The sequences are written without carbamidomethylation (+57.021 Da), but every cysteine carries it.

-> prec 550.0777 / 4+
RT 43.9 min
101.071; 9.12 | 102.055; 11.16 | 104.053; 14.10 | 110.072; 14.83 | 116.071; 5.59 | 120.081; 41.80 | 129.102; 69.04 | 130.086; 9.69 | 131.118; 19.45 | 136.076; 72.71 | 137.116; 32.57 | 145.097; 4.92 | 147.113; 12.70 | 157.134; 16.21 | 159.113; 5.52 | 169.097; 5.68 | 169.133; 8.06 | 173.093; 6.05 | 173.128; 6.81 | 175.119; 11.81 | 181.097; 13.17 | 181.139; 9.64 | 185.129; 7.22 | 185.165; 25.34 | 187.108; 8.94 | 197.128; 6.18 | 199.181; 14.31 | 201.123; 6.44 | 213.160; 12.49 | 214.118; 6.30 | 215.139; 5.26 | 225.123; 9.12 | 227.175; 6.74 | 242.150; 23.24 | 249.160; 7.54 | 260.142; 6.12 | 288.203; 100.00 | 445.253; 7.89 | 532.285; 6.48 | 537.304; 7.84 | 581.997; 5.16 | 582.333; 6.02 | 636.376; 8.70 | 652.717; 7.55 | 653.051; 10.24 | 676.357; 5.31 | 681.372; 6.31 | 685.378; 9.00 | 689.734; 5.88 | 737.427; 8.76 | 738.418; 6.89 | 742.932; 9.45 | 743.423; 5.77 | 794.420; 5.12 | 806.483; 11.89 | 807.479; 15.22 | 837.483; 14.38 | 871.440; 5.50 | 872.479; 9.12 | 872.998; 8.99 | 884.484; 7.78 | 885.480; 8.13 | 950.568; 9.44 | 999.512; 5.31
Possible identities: {"LQLVMKSGKYVLGYKQTLK": "probable"}
Elemental formula: C102H173N25O26S | Theoretical neutral mass: 2196.2704 Da | Precursor mass error: +5.1 ppm | Share of listed intensity explained: 33% | Protein match: Large ribosomal subunit protein eL30 (RPL30, P62888) | Taxon: Homo sapiens | Measured neutral mass: 2196.282 Da | Order not shown by the fragments: L1-Q2, L3-V4, M5-K6, S7-V11, G13-L18
Peak labels:
147.11  y1
837.48  y7
950.57  y8
742.93  y13^2
582.00  y15^3
652.72  y17^3
242.15  b2
129.10  y1-18
130.09  y1-17
225.12  b2-17
101.07  imm(Q)
104.05  imm(M)
136.08  imm(Y)
582.33  y15^3+i
653.05  y17^3+i

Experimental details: The sample originates from Homo sapiens. The sample: material: cell lysate; method: SILAC, Q Exactive; silac pair: MCF-10A vs MCF-7. Digest: trypsin. Fragmentation method: HCD.